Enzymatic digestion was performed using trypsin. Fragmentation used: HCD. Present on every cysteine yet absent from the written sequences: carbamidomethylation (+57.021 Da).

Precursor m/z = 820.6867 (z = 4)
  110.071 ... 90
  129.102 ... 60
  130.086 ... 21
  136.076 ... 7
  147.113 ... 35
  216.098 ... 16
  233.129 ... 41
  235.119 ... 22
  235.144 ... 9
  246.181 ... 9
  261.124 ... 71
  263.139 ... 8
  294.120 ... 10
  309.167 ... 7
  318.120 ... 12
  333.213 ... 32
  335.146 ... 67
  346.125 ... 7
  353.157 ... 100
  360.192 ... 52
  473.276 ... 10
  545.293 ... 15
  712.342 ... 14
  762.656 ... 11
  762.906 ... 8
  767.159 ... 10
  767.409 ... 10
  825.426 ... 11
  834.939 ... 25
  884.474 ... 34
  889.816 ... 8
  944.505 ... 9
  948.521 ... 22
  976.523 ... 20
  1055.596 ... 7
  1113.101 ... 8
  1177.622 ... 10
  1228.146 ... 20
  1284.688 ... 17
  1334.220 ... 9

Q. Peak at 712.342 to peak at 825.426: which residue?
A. Gap: 113.084 | Match: leucine or isoleucine (L/I) | Residue mass: 113.084

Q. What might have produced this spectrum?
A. SQHPYVLTEDTLKVYLNKFRQSSPDSVK
Reliability: confident

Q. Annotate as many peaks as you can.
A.
* 110.071 = Imm-H
* 129.102 = y1-H2O
* 130.086 = y1-NH3
* 136.076 = Imm-Y
* 147.113 = y1
* 216.098 = b2
* 233.129 = internal-PY-CO
* 235.119 = internal-HP
* 235.144 = internal-YV-CO
* 246.181 = y2
* 261.124 = internal-PY
* 263.139 = internal-YV
* 333.213 = y3
* 335.146 = b3-H2O
* 346.125 = internal-TED
* 353.157 = b3
* 360.192 = internal-PYV
* 473.276 = internal-PYVL
* 545.293 = y5
* 712.342 = b6
* 825.426 = b7
* 834.939 = y14(2+)
* 884.474 = y15(2+)
* 889.816 = y23(3+)
* 944.505 = b16(2+)
* 948.521 = y16(2+)
* 976.523 = y25(3+)
* 1055.596 = y18(2+)
* 1113.101 = y19(2+)
* 1177.622 = y20(2+)
* 1228.146 = y21(2+)
* 1284.688 = y22(2+)
* 1334.220 = y23(2+)

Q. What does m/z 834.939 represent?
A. m/z 834.939 represents y14(2+), namely the last 14 residues (YLNKFRQSSPDSVK), charge 2+.